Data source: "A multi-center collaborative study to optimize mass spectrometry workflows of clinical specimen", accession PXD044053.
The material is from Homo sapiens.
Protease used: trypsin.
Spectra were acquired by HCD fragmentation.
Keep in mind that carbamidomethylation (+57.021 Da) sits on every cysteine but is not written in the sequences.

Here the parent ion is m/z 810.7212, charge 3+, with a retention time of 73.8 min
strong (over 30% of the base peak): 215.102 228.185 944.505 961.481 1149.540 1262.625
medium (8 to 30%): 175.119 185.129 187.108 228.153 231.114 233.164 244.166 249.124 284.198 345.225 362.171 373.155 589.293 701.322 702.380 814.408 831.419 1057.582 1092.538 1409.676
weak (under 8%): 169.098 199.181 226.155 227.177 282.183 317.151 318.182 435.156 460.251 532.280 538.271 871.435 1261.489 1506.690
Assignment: DTM[+15.9949]ADGPWDSPALILELEDAVR
Confidence: 0.90
Explained intensity: 22%
Bond coverage: 9 of 21
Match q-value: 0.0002
Protein: Neuronal pentraxin receptor (NPTXR, O95502)
Position in protein: 177-198
Measured neutral mass: 2429.142 Da
Marked peaks: 175.119 y1 | 282.183 internal PAL | 345.225 y3 | 435.156 b4 | 460.251 y4 | 589.293 y5 | 702.380 y6 | 831.419 y7 | 944.505 y8 | 1057.582 y9